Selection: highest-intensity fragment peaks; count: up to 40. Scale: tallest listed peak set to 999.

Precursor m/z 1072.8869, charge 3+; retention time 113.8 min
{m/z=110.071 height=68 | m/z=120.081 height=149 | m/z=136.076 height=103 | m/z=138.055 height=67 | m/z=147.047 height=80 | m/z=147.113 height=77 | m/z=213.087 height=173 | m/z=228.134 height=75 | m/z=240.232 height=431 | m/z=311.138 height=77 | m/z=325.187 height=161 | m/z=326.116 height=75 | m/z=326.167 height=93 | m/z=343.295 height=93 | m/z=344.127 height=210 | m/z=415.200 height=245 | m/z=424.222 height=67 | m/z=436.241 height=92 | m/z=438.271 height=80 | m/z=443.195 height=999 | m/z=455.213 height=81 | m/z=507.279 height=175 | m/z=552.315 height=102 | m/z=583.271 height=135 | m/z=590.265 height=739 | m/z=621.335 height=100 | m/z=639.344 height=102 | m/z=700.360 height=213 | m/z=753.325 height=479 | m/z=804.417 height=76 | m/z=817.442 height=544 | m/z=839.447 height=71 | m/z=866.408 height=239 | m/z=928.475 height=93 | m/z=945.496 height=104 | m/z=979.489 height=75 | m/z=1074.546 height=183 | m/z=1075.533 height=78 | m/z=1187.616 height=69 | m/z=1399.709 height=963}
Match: C(pyrocam)SLVFYILSPLNLNSIPDIEQPNVASTTK - 0.70 / something else - 0.30
Observed mass: 3215.639 Da
Peak assignments: 120.081 [imm(F)], 136.076 [imm(Y)], 147.113 [y(1)], 213.087 [internal PD], 228.134 [internal LN], 311.138 [internal FY], 325.187 [internal PLN], 326.116 [b(3)-H2O], 344.127 [b(3)], 415.200 [a(4)], 424.222 [internal FYI], 436.241 [y(4)], 438.271 [internal PLNL], 443.195 [b(4)], 455.213 [internal PDIE], 507.279 [y(5)], 552.315 [internal PLNLN], 583.271 [internal PDIEQ], 590.265 [b(5)], 639.344 [internal PLNLNS], 700.360 [y(13)^2+], 753.325 [b(6)], 817.442 [y(8)], 866.408 [b(7)], 928.475 [y(9)-NH3], 945.496 [y(9)], 979.489 [b(8)], 1074.546 [y(10)], 1187.616 [y(11)], 1399.709 [y(13)]

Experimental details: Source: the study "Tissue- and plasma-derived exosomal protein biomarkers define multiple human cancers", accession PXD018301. Species listed for the study: Homo sapiens and Mus musculus. Recorded for this sample: strain: 4T1 (breast cancer cell line); material: exosomes from cell culture supernatant; extract: sequential ultracentrifugation, tryptic digest. The peptides come from proteins digested with trypsin. The data were collected using HCD fragmentation.